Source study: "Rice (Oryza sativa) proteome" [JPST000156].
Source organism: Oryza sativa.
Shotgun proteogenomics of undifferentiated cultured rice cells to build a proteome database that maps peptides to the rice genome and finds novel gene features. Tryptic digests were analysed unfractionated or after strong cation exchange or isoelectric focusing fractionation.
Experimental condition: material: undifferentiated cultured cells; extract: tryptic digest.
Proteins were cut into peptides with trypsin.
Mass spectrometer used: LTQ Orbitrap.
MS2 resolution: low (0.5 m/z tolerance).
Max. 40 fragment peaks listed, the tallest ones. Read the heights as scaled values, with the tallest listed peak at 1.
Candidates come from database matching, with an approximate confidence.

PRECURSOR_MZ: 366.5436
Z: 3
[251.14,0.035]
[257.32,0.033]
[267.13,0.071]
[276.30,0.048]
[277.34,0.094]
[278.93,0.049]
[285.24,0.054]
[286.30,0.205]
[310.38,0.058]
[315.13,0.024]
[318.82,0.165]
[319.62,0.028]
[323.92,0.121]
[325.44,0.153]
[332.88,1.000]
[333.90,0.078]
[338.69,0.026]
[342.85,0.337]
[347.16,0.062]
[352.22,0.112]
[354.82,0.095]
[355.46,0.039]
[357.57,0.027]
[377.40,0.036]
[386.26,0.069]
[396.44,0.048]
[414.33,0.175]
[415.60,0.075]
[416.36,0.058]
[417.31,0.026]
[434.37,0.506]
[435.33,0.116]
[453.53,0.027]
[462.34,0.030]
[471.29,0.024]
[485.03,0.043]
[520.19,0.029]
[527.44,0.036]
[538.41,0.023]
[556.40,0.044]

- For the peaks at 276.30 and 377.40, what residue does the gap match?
  For a gap of 101.10, the match is threonine (T), with residue mass 101.05.

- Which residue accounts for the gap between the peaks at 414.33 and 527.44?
  The interval measures 113.11 and matches leucine or isoleucine (L/I), residue mass 113.08.

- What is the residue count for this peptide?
  The peptide is 9 residues long.

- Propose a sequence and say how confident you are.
  RKELHGTTR (confident, 99%)

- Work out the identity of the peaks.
  b5^2+ (332.88), y4 (434.37), y6^2+ (342.85), y5^2+ (286.30), b3 (414.33), b5-H2O^2+ (323.92), y4 iso1 (435.33), b6-H2O^2+ (352.22), y5-H2O^2+ (277.34), b2 (285.24), y2 (276.30), b4 (527.44), y3 (377.40), a2 (257.32)

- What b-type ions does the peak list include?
  b2, b3, b4 and b5.

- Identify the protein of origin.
  Endoribonuclease Dicer homolog 3a (DCL3A, Q5N870), residues 692 to 700; it is shared, with other genes numbering 1.

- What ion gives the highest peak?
  m/z: 332.88 | Ion: b5^2+ | Description: the first 5 residues (RKELH), charge 2+